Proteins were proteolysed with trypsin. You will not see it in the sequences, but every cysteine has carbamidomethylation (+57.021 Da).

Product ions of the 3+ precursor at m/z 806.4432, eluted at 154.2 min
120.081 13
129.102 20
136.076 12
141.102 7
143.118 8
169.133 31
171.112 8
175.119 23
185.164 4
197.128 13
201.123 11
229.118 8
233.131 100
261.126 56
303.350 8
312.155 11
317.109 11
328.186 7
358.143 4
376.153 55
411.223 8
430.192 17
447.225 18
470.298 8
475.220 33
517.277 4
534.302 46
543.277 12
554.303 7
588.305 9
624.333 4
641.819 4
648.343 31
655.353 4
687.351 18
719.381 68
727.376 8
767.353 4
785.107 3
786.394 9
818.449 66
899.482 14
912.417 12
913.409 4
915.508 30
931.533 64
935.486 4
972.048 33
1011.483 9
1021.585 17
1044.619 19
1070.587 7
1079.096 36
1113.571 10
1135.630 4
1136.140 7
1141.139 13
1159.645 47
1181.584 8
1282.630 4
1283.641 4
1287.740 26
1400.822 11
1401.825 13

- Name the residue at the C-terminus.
  R, that is, arginine.

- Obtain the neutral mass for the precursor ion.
  With 1.00728 as the proton mass, (m/z − 1.00728) × 3 = 2416.308 Da.

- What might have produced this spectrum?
  M[+15.9949]LDVISNDLLKDILVANPYVR
Match confidence: secure

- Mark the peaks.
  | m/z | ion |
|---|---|
| 136.076 | Imm-Y |
| 143.118 | int(VA-CO) |
| 171.112 | int(VA) |
| 175.119 | y1+ |
| 197.128 | b2-CH4SO+ |
| 201.123 | int(IS) |
| 229.118 | int(LD) |
| 233.131 | a2+ |
| 261.126 | b2+ |
| 312.155 | b3-CH4SO+ |
| 317.109 | int(SND) |
| 328.186 | int(LDV) |
| 358.143 | b3-H2O+ |
| 376.153 | b3+ |
| 411.223 | b4-CH4SO+ |
| 430.192 | int(ISND) |
| 447.225 | a4+ |
| 470.298 | int(DLLK) |
| 475.220 | b4+ |
| 517.277 | y4-NH3+ |
| 534.302 | y4+ |
| 588.305 | b5+ |
| 648.343 | y5+ |
| 687.351 | b12++ |
| 719.381 | y6+ |
| 785.107 | precursor-CH4SO+++ |
| 818.449 | y7+ |
| 915.508 | y16++ |
| 931.533 | y8+ |
| 972.048 | y17++ |
| 1021.585 | y18++ |
| 1044.619 | y9+ |
| 1070.587 | y19-NH3++ |
| 1079.096 | y19++ |
| 1135.630 | y20++ |
| 1136.140 | y20++ 13C |
| 1159.645 | y10+ |
| 1287.740 | y11+ |
| 1400.822 | y12+ |
| 1401.825 | y12+ 13C |

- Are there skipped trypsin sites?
  Yes; the enzyme missed 1, after K11.

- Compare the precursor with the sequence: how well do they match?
  The deviation from the calculated m/z of 806.4418 is +1.7 ppm.